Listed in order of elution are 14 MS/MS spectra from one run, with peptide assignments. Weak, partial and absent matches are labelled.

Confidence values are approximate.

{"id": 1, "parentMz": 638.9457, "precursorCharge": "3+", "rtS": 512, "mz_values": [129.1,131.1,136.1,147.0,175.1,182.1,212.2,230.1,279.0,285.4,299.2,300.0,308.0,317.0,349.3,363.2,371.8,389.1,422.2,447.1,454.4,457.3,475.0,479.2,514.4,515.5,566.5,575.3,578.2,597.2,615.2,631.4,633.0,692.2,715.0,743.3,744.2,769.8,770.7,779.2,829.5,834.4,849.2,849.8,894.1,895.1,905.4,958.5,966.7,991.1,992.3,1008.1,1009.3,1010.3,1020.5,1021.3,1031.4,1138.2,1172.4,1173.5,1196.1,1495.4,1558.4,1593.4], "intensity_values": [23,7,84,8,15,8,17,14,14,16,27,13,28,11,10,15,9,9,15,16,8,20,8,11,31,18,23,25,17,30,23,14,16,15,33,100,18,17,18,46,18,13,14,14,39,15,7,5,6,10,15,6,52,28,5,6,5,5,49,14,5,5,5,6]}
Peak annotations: 147.0 = y1; 447.1 = y4; 578.2 = y5; 692.2 = y6; 779.2 = y7; 894.1 = y8; 1009.3 = y9; 1172.4 = y10; 829.5 = y16^2; 457.3 = b5; 514.4 = b6; 615.2 = b7; 308.0 = b7^2; 743.3 = b8; 1021.3 = b10; 129.1 = y1-H2O; 992.3 = y9-NH3; 597.2 = b7-H2O; 230.1 = a2; 633.0 = p-H2O^3; 136.1 = Imm-Y; 744.2 = b8 iso1; 895.1 = y8 iso1; 1010.3 = y9 iso1; 1173.5 = y10 iso1
Rank 1: TRGAAGTQYDDSNMGQN(deam)K - 60% or TRGAAGTQYDDSNMGQ(deam)NK - 30%
These differ only in where the modification sits.

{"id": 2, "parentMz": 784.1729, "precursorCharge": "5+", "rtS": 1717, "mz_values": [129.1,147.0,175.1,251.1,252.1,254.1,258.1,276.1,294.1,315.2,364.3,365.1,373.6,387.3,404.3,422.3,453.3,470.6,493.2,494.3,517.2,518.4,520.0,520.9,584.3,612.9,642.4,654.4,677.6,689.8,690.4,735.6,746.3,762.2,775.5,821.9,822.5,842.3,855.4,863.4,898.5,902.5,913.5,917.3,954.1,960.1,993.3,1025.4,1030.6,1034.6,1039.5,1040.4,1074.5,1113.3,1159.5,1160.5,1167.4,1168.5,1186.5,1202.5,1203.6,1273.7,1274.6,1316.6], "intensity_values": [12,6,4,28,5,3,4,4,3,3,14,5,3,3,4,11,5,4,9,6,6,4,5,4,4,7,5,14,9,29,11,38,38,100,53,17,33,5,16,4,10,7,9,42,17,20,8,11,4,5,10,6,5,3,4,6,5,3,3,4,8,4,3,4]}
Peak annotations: 175.1 = y1; 654.4 = y17^3; 735.6 = y20^3; 822.5 = y22^3; 855.4 = y23^3; 898.5 = y24^3; 917.3 = y25^3; 960.1 = y26^3; 1025.4 = y28^3; 254.1 = b2; 746.3 = b6; 422.3 = b7^2; 1039.5 = b9; 584.3 = b10^2; 612.9 = b11^2; 677.6 = b12^2; 1202.5 = y9-NH3; 364.3 = b3-H2O; 129.1 = a1; 1040.4 = b9 iso1
Rank 1: RPQYSNPPVQGEVMEGADNQGAGEQGRPVRQNMYR picked at isotope +1 - 45% or RPQYSNPPVQGEVMEGADN(deam)QGAGEQGRPVRQNMYR - 10% or RPQYSNPPVQGEVMEGADNQGAGEQGRPVRQN(deam)MYR - 10% or RPQYSNPPVQGEVMEGADNQGAGEQGRPVRQ(deam)NMYR - 5%

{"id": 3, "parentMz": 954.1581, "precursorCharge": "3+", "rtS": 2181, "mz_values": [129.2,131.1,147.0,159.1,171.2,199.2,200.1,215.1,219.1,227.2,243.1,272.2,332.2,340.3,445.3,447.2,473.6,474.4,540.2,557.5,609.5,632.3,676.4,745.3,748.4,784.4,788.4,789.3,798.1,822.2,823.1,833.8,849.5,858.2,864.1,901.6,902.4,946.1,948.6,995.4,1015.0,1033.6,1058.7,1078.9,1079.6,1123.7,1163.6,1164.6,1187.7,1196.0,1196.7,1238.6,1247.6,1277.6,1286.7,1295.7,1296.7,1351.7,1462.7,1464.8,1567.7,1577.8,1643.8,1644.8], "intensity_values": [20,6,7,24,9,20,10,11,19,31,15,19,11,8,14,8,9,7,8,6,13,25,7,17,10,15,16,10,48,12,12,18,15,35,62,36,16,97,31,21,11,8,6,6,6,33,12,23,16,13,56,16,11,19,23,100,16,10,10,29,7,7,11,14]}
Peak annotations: 147.0 = y1; 788.4 = y7; 901.6 = y8; 1163.6 = y10; 1643.8 = y14; 1015.0 = y17^2; 1078.9 = y18^2; 1196.0 = y20^2; 798.1 = y20^3; 864.1 = y22^3; 1351.7 = y23^2; 159.1 = b2; 272.2 = b3; 609.5 = b11^2; 849.5 = b15^2; 129.2 = y1-H2O; 131.1 = a2; 676.4 = a7; 948.6 = p-H2O^3; 902.4 = y8 iso1; 1644.8 = y14 iso1
Rank 1: SALPTPHEIR(cit)NHLDDYVIGQEQAKK - 50% or SALPTPHEIRN(deam)HLDDYVIGQEQAKK - 45%
These differ only in where the modification sits.

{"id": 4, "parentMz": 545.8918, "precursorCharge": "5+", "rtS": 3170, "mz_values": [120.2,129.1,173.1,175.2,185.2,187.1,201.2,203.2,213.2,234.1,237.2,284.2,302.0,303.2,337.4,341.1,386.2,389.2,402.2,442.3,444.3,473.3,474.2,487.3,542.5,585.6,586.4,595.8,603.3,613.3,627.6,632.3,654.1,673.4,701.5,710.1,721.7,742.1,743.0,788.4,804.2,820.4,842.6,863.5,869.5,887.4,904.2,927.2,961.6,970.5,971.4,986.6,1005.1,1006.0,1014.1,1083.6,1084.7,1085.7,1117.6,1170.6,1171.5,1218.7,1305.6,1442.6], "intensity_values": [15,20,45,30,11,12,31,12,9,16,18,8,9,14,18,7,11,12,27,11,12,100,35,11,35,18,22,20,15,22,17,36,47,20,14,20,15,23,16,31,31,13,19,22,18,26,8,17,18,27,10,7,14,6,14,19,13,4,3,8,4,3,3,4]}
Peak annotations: 175.2 = y1; 303.2 = y2; 402.2 = y3; 473.3 = y4; 237.2 = y4^2; 586.4 = y5; 673.4 = y6; 337.4 = y6^2; 788.4 = y7; 887.4 = y8; 444.3 = y8^2; 986.6 = y9; 1083.6 = y10; 1170.6 = y11; 654.1 = y12^2; 842.6 = y15^2; 970.5 = y17^2; 201.2 = b2; 710.1 = b13^2; 869.5 = y8-H2O; 961.6 = y17-H2O^2; 173.1 = a2; 120.2 = Imm-F; 474.2 = y4 iso1
Rank 1: ISNGEGVER(cit)VFQTHSPVVDSIAVKR - 45% or ISN(deam)GEGVERVFQTHSPVVDSIAVKR - 40% or ISNGEGVERVFQ(deam)THSPVVDSIAVKR - 5%
These differ only in where the modification sits.

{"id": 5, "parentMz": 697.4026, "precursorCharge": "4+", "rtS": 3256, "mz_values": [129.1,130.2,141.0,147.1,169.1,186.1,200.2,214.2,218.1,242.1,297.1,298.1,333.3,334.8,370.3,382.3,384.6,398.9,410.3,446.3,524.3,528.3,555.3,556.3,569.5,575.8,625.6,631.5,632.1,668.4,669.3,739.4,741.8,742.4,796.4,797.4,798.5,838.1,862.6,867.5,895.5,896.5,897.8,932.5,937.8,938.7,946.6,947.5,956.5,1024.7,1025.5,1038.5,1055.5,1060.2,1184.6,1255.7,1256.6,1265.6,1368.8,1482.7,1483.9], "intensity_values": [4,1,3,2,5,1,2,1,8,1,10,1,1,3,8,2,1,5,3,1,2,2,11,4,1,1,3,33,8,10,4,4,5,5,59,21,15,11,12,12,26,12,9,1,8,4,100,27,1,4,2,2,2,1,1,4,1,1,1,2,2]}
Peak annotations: 147.1 = y1; 218.1 = y2; 528.3 = y9^2; 1255.7 = y11; 1368.8 = y12; 1482.7 = y13; 741.8 = y13^2; 862.6 = y15^2; 897.8 = y16^2; 946.6 = y17^2; 631.5 = y17^3; 1024.7 = y19^2; 555.3 = b5; 668.4 = b6; 334.8 = b6^2; 739.4 = b7; 370.3 = b7^2; 796.4 = b8; 398.9 = b8^2; 895.5 = b9; 129.1 = y1-H2O; 200.2 = y2-H2O; 867.5 = a9; 556.3 = b5 iso1; 669.3 = b6 iso1; 797.4 = b8 iso1; 896.5 = b9 iso1; 1256.6 = y11 iso1; 1483.9 = y13 iso1
Rank 1: (ac)-KVVADIAGVPAQINIAEVRKPELDAK - 55% or K(ac)VVADIAGVPAQINIAEVRKPELDAK - 30%
These differ only in where the modification sits.

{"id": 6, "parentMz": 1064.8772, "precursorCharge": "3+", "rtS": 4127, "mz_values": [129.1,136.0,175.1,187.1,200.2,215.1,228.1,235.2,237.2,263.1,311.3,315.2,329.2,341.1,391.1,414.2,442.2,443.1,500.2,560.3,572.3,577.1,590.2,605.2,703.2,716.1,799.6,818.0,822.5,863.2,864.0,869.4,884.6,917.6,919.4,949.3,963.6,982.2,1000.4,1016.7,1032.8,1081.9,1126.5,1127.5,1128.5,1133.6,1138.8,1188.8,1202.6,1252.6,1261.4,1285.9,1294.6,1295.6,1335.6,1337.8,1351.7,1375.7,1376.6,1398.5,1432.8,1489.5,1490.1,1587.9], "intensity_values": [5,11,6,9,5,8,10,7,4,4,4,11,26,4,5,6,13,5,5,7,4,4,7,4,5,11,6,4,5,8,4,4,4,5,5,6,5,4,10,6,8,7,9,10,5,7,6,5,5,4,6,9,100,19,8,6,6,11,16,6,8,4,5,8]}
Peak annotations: 175.1 = y1; 590.2 = y6; 1335.6 = y12; 1000.4 = y18^2; 1294.6 = y23^2; 1376.6 = y24^2; 1432.8 = y25^2; 215.1 = b2; 329.2 = b3; 442.2 = b4; 605.2 = b5; 228.1 = y2-H2O; 572.3 = y6-H2O; 1285.9 = y23-H2O^2; 187.1 = a2; 414.2 = a4; 136.0 = Imm-Y; 443.1 = b4 iso1
Rank 1: TINLYPLTN(deam)YTFGTKEPLYEKDSSVAAR - 50%

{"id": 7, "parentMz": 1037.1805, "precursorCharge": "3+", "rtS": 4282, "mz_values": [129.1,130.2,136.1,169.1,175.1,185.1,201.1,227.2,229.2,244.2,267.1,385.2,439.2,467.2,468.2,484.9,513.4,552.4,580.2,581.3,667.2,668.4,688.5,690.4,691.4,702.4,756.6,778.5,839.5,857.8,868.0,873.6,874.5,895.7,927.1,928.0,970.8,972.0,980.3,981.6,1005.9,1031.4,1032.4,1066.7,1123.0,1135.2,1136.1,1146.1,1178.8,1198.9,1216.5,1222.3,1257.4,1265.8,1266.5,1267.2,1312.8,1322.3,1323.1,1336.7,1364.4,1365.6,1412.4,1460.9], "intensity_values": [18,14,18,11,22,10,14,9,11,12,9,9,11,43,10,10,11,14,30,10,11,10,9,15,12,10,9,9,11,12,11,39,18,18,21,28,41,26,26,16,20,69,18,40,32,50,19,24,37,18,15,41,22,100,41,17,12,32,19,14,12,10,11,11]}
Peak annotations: none
Rank 1: no reliable match

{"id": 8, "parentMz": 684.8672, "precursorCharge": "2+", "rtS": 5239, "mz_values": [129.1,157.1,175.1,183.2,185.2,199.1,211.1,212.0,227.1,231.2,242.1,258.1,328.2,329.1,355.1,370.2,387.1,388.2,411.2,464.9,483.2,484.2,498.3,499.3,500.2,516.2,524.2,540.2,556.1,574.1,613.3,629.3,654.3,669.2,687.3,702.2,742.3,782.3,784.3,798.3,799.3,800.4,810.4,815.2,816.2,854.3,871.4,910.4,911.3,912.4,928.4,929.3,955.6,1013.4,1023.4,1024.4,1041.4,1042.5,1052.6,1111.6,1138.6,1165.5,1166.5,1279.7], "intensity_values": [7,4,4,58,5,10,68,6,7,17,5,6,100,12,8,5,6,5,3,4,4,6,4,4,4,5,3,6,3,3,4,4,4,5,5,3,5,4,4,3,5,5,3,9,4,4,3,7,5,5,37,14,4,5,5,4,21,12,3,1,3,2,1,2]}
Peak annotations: 231.2 = y2; 328.2 = y3; 498.3 = y5; 227.1 = b2; 355.1 = b3; 484.2 = b4; 613.3 = b5; 742.3 = b6; 871.4 = b7; 928.4 = b8; 1041.4 = b9; 1138.6 = b10; 854.3 = b7-NH3; 910.4 = b8-H2O; 1023.4 = b9-H2O; 199.1 = a2; 929.3 = b8 iso1; 1042.5 = b9 iso1
Rank 1: LLQEEEEGLPLV - 99%
Bonds covered: 9 of 11
Order not fixed by the main ion series: L11-V12

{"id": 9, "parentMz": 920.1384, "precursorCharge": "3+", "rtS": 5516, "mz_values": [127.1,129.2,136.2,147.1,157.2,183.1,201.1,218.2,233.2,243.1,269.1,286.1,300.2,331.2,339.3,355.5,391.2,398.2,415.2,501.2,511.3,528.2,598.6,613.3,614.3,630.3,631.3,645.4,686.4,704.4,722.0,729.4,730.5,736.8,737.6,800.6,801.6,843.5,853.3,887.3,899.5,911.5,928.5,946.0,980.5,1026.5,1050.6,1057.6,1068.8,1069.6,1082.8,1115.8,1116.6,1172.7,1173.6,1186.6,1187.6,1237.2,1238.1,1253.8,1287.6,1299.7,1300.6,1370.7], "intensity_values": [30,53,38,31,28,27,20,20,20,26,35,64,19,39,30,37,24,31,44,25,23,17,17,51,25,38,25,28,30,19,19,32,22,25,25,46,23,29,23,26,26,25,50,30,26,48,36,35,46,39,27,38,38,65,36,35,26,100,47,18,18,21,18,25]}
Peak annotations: 147.1 = y1; 218.2 = y2; 331.2 = y3; 501.2 = y5; 630.3 = y6; 729.4 = y7; 800.6 = y8; 928.5 = y9; 1057.6 = y10; 1186.6 = y11; 1299.7 = y12; 1370.7 = y13; 686.4 = y13^2; 1050.6 = y19^2; 1115.8 = y20^2; 1172.7 = y21^2; 1237.2 = y22^2; 286.1 = b2; 415.2 = b3; 528.2 = b4; 645.4 = b10^2; 201.1 = y2-NH3; 911.5 = y9-NH3; 269.1 = b2-NH3; 511.3 = b4-NH3; 801.6 = y8 iso1; 1187.6 = y11 iso1; 1300.6 = y12 iso1
Rank 1: NK(carb)ELMDNMRNVALEEQAVEAVLAK - 90%
Bonds covered: 17 of 23
Order not fixed by the main ion series: N1-K2, D6-N10, A20-V21

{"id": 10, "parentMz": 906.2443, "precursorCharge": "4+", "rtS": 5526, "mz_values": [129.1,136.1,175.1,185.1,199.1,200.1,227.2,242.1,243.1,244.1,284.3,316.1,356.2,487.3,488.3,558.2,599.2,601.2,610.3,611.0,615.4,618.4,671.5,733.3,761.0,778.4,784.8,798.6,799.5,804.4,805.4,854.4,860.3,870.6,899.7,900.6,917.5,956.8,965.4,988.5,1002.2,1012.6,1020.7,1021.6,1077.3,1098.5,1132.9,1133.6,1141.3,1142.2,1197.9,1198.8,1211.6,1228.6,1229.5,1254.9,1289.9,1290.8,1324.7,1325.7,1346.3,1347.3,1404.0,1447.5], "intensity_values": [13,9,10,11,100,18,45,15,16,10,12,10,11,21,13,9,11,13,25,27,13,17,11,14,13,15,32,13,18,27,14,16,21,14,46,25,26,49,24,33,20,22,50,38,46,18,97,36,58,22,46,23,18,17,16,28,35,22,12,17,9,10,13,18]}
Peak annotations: 175.1 = y1; 618.4 = y5; 733.3 = y6; 804.4 = y7; 917.5 = y8; 988.5 = y9; 899.7 = y16^2; 956.8 = y17^2; 1020.7 = y18^2; 1077.3 = y19^2; 1141.3 = y20^2; 1197.9 = y21^2; 1289.9 = y23^2; 860.3 = y23^3; 1346.3 = y24^2; 1404.0 = y25^2; 1447.5 = y26^2; 965.4 = y26^3; 1132.9 = y31^3; 227.2 = b2; 284.3 = b3; 601.2 = b6; 1228.6 = b12; 671.5 = b13^2; 1098.5 = b11-NH3; 1324.7 = b13-NH3; 199.1 = a2; 1211.6 = b12-NH3 or y11-H2O; 805.4 = y7 iso1
Rank 1: LIGSDDQSDIALLQIQNPSK(me3)LTQIAIADSDKLR - 80%

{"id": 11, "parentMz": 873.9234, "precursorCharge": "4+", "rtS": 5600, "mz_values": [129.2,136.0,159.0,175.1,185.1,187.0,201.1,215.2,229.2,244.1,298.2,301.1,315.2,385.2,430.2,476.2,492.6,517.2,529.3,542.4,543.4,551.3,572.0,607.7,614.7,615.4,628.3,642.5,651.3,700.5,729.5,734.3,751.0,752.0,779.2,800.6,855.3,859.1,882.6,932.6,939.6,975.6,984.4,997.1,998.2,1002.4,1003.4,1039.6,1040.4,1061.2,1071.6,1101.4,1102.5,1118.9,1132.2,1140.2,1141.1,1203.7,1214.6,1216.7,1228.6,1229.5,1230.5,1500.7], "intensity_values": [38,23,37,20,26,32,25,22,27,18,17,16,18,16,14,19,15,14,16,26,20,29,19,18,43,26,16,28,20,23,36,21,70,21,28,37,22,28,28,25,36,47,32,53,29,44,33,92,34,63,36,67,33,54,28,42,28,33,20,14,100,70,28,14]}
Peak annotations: 175.1 = y1; 476.2 = y4; 734.3 = y6; 984.4 = y8; 1228.6 = y10; 614.7 = y10^2; 700.5 = y11^2; 800.6 = y13^2; 939.6 = y15^2; 1061.2 = y18^2; 1140.2 = y20^2; 1002.4 = b8; 1101.4 = b9; 551.3 = b9^2; 1214.6 = b10; 607.7 = b10^2; 651.3 = b11^2; 1039.6 = b27^3; 385.2 = b3-H2O; 855.3 = b7-H2O; 751.0 = b14^2 or y12^2; 997.1 = y16^2 or b18^2; 1500.7 = y12 or b14; 136.0 = Imm-Y; 159.0 = Imm-W; 1003.4 = b8 iso1; 1102.5 = b9 iso1; 1229.5 = y10 iso1
Rank 1: ESWQDKVEVLSAGADDYVTK(carb)PFHIEEVMAR - 90%
Bonds covered: 14 of 29
Order not fixed by the main ion series: E1-E8, G13-D15, D16-Y17, V18-T19, P21-F22, H23-I24, M28-A29

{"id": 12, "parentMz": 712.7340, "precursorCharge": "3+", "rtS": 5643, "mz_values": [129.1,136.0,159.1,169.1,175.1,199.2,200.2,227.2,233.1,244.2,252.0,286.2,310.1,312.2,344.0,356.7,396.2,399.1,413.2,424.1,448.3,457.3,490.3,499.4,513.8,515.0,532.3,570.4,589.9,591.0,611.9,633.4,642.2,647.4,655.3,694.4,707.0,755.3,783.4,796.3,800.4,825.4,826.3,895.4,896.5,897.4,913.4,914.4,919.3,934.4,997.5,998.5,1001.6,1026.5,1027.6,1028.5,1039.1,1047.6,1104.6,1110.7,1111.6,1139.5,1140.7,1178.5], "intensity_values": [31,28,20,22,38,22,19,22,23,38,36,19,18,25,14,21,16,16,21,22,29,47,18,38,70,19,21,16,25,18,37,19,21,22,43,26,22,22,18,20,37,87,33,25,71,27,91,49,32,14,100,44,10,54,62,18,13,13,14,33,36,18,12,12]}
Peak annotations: 175.1 = y1; 312.2 = y2; 655.3 = y5; 356.7 = y6^2; 825.4 = y7; 413.2 = y7^2; 896.5 = y8; 997.5 = y9; 499.4 = y9^2; 1110.7 = y10; 159.1 = b2; 800.4 = b8; 913.4 = b9; 457.3 = b9^2; 1026.5 = b10; 513.8 = b10^2; 1139.5 = b11; 570.4 = b11^2; 424.1 = y3-NH3; 895.4 = b9-H2O; 647.4 = b13-H2O^2; 707.0 = p-H2O^3; 826.3 = y7 iso1; 897.4 = y8 iso1; 914.4 = b9 iso1; 998.5 = y9 iso1
Rank 1: SAN(deam)KGMPILLLTALGTIEHR - 95%
Bonds covered: 11 of 19
Order not fixed by the main ion series: S1-A2, N3-I8, T16-E18

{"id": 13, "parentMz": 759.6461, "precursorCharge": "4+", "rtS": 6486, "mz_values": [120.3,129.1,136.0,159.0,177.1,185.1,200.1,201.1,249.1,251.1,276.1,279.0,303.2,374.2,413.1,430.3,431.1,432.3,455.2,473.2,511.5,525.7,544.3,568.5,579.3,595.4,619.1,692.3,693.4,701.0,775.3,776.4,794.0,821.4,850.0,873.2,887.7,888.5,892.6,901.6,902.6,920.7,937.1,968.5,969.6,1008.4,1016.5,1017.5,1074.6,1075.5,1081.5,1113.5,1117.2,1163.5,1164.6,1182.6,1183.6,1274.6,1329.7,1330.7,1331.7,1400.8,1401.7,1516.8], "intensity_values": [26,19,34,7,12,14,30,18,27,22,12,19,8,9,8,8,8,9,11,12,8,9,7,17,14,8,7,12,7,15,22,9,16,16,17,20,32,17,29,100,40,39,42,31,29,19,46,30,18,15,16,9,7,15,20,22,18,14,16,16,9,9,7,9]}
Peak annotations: 303.2 = y2; 432.3 = y3; 579.3 = y4; 692.3 = y5; 821.4 = y6; 968.5 = y7; 1081.5 = y8; 1182.6 = y9; 1329.7 = y10; 1400.8 = y11; 701.0 = y11^2; 794.0 = y13^2; 873.2 = y15^2; 901.6 = y16^2; 937.1 = y17^2; 1074.6 = y20^2; 775.3 = b6; 888.5 = b7; 1016.5 = b9; 1163.5 = b10; 129.1 = y1-H2O; 1164.6 = y9-H2O; 892.6 = y16-H2O^2; 619.1 = y17-H2O^3; 1274.6 = b12-NH3; 120.3 = Imm-F; 136.0 = Imm-Y; 776.4 = b6 iso1; 1017.5 = b9 iso1; 1183.6 = y9 iso1; 1330.7 = y10 iso1; 1401.7 = y11 iso1
Rank 1: (ac)-LYNDKVIAGFAGGTADAFTLFELFERK - 55% or LYNDK(ac)VIAGFAGGTADAFTLFELFERK - 25%
These differ only in where the modification sits.

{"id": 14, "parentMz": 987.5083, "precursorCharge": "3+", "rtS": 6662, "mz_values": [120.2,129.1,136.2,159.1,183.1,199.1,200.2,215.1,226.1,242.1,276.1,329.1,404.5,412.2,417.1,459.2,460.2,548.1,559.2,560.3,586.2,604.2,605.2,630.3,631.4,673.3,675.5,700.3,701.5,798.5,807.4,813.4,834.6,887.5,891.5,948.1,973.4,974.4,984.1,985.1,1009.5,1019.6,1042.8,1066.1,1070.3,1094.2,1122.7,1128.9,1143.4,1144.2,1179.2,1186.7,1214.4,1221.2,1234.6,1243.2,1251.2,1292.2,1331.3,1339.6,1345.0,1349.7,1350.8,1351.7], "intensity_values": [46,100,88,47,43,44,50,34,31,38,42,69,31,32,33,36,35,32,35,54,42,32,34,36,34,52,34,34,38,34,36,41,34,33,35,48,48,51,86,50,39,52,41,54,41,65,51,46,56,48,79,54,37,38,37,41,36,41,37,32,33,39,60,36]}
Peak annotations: 276.1 = y2; 560.3 = y5; 673.3 = y6; 887.5 = y8; 1186.7 = y11; 891.5 = y16^2; 1066.1 = y19^2; 1122.7 = y20^2; 1179.2 = y21^2; 1243.2 = y22^2; 200.2 = b2; 329.1 = b3; 604.2 = b5; 1349.7 = y12 or b12; 120.2 = Imm-F; 136.2 = Imm-Y
Rank 1: QAEFQILYGEGIN(deam)FYGELVDLGVKEK - 60% or QAEFQILYGEGINFYGELVDLGVKEK picked at isotope +1 - 15%
Deamidation and a 13C precursor both add about 1 Da.

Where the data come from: Proteolytic enzyme: trypsin. Instrument: Orbitrap Fusion, HCD. Fragments were measured at unit resolution, so match them within 0.5 m/z.